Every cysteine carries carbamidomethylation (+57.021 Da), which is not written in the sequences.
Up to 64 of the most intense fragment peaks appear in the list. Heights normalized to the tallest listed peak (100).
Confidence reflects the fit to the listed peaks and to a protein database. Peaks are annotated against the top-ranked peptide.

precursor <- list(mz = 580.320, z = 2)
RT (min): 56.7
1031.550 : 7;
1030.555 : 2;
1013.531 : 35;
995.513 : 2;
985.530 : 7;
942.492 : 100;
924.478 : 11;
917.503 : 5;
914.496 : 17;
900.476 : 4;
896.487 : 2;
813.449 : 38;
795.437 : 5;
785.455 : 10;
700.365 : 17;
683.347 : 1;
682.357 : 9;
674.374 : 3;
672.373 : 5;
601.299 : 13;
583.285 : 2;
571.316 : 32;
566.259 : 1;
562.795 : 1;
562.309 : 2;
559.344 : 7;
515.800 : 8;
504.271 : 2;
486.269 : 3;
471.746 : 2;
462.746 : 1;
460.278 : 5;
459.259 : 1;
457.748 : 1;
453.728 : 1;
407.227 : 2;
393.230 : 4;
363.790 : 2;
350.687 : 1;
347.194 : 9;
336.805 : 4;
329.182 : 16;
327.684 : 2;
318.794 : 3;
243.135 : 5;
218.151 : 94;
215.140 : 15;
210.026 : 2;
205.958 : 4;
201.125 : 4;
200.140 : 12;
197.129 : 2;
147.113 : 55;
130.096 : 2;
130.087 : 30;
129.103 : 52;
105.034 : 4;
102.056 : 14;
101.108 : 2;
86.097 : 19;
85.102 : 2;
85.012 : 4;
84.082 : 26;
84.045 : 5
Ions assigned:
ion	m/z
y1+ +K	147.113
y2+ +A	218.151
y3+ +E	347.194
y4+ +L	460.278
y5+ +V	559.344
y6+ +D	674.374
y8+ +SR	917.503
y8++	459.259
y9++ +L	515.800
b2+ +EL	243.135
b4+ +SR	486.269
b5+ +D	601.299
b6+ +V	700.365
b6++	350.687
b7+ +L	813.449
b7++	407.227
b8+ +E	942.492
b8++	471.746
b9+ +A	1013.531
y1-H2O+	129.103
y1-NH3+	130.087
y2-H2O+	200.140
y2-NH3+	201.125
y3-H2O+	329.182
y8-NH3+	900.476
b5-H2O+	583.285
b6-H2O+	682.357
b7-H2O+	795.437
b8-H2O+	924.478
b8-H2O++	462.746
b9-H2O+	995.513
a1+	102.056
a2+	215.140
a6+	672.373
a7+	785.455
a8+	914.496
a9+	985.530
p-H2O++	571.316
imm(E-H2O)	84.045
imm(K-NH3)	84.082
imm(L/I)	86.097
imm(K)	101.108
First choice: ELSRDVLEAK (0.99)
Molecular formula: C49H86N14O18
Matched intensity: 93%
Measured neutral mass: 1158.625 Da

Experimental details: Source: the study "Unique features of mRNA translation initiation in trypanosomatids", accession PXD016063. Species in the dataset: Leishmania tarentolae and Trypanosoma cruzi strain CL Brener. The digest was prepared with trypsin. Acquisition was done on Q Exactive.